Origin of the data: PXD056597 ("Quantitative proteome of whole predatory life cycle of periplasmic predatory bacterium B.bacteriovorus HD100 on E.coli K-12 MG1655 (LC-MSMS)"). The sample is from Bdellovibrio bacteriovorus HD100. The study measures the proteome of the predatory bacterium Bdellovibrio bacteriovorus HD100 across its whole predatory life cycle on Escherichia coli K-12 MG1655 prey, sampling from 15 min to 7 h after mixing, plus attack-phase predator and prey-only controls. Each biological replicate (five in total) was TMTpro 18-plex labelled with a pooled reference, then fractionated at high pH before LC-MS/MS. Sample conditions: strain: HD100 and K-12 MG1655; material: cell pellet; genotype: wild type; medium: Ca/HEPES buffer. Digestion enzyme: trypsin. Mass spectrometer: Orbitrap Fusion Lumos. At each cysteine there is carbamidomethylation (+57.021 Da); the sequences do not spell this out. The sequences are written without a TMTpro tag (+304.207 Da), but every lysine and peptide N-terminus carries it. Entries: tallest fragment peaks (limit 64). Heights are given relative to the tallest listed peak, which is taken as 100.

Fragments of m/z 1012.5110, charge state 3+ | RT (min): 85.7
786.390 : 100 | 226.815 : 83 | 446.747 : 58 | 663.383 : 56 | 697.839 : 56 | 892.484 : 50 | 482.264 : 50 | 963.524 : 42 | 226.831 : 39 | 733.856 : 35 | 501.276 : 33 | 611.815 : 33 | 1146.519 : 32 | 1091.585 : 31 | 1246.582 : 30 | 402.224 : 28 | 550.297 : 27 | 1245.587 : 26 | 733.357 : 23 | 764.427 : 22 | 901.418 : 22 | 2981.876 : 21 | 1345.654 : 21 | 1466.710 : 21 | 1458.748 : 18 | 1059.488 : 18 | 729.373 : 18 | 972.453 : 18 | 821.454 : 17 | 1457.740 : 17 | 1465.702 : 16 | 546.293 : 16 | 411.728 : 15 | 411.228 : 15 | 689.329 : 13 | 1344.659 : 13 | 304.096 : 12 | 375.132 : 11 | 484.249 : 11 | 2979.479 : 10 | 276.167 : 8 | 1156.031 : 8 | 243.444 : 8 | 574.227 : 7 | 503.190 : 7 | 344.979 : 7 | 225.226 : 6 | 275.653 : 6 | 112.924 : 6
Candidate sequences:
1. NMITGAAQMDGAILVVSSADGPMPQTR: 0.99
Mods: only the fixed ones | Chemical formula: C121[13C]7H216N34[15N]2O42S3 | Error: -3.3 ppm | Share of listed intensity explained: 56% | Backbone bonds with an ion: 19 of 26 | Organism: Bdellovibrio bacteriovorus | Precursor neutral mass: 3034.511 Da | Order not fixed by the main ion series: N1-M2, M9-A12, P22-M23, P24-Q25, T26-R27
Assigned peaks:
786.390 : 100 = y7+ | 226.815 : 83 = ? | 446.747 : 58 = ? | 663.383 : 56 = b3+ | 697.839 : 56 = ? | 892.484 : 50 = b6+ | 482.264 : 50 = ? | 963.524 : 42 = b7+ | 226.831 : 39 = ? | 733.856 : 35 = ? | 501.276 : 33 = y4+ | 611.815 : 33 = ? | 1146.519 : 32 = y11+ | 1091.585 : 31 = b8+ | 1246.582 : 30 = y12+ 13C | 402.224 : 28 = ? | 550.297 : 27 = b2+ | 1245.587 : 26 = y12+ | 733.357 : 23 = ? | 764.427 : 22 = b4+ | 901.418 : 22 = y8+ | 2981.876 : 21 = ? | 1345.654 : 21 = y13+ 13C | 1466.710 : 21 = b12+ 13C | 1458.748 : 18 = y14+ 13C | 1059.488 : 18 = y10+ | 729.373 : 18 = y6+ | 972.453 : 18 = y9+ | 821.454 : 17 = b5+ | 1457.740 : 17 = y14+ | 1465.702 : 16 = b12+ | 546.293 : 16 = ? | 411.728 : 15 = ? | 411.228 : 15 = ? | 689.329 : 13 = ? | 1344.659 : 13 = y13+ | 304.096 : 12 = internal MDG | 375.132 : 11 = internal QMD | 484.249 : 11 = y4-NH3+ | 2979.479 : 10 = ? | 276.167 : 8 = y2+ | 1156.031 : 8 = ? | 243.444 : 8 = ? | 574.227 : 7 = ? | 503.190 : 7 = ? | 344.979 : 7 = ? | 225.226 : 6 = ? | 275.653 : 6 = ? | 112.924 : 6 = ?